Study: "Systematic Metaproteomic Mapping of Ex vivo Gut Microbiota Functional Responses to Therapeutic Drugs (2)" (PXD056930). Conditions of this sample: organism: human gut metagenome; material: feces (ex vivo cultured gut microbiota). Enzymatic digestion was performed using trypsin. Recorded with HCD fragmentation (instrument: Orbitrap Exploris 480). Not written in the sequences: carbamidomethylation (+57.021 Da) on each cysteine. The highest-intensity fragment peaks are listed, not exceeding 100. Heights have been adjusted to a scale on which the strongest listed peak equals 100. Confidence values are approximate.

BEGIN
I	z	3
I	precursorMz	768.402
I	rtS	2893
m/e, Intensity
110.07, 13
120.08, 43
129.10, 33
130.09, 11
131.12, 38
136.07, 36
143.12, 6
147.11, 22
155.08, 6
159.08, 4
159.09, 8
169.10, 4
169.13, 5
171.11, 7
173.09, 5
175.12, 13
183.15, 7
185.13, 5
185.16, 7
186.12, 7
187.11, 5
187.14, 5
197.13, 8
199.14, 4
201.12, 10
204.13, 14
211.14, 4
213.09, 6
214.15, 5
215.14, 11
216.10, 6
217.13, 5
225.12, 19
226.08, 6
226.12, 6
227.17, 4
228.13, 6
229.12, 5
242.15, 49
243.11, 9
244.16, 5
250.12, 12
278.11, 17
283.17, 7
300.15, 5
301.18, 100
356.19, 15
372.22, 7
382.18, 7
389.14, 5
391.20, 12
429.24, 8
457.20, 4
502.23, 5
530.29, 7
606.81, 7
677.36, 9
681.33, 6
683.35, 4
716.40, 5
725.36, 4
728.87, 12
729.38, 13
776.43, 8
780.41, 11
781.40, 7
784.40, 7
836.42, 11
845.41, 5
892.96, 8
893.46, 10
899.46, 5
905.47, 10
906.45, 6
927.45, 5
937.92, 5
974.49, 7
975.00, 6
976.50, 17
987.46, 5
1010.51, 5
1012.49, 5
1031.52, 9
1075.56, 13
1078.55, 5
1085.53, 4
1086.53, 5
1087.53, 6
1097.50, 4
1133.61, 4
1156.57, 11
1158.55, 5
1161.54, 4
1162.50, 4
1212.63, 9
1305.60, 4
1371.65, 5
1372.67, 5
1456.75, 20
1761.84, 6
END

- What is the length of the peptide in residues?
  21 residues in total.

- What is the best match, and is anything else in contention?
  #1 IQNYLSQPFHVAEVFTGAPGK 0.99

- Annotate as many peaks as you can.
  y3	301.18
b2	242.15
immonium F	120.08
immonium Y	136.07
y1-H2O	129.10
y1	147.11
y14	1456.75
b2-NH3	225.12
y10	976.50
internal NY	278.11
b3	356.19
y2	204.13
immonium H	110.07
y14 2+ M+1	729.38
y11	1075.56
internal NY-CO	250.12
y14 2+	728.87
internal NYL	391.20
y1-NH3	130.09
y16 2+	836.42
internal LS	201.12
y17 2+ M+1	893.46
y9	905.47
y7	677.36
y19 2+	1031.52
y12	1212.63
internal QN	243.11
y8	776.43
y17 2+	892.96
y5	429.24
y6	530.29
y15-NH3 2+	784.40
y3-H2O	283.17
y4	372.22
internal PFH	382.18
y18 2+	974.49
y12 2+	606.81
y2-H2O	186.12
internal VA	171.11
internal VA-CO	143.12
internal PG	155.08
internal SQ	216.10
internal PFHVAE	681.33
y20-H2O 2+	1086.53
b8-NH3	927.45
internal EV	229.12
y2-NH3	187.11
b4-NH3	502.23
internal VAE	300.15
a2	214.15
internal TG	159.08
internal AP	169.10

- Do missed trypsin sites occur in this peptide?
  No missed cleavages.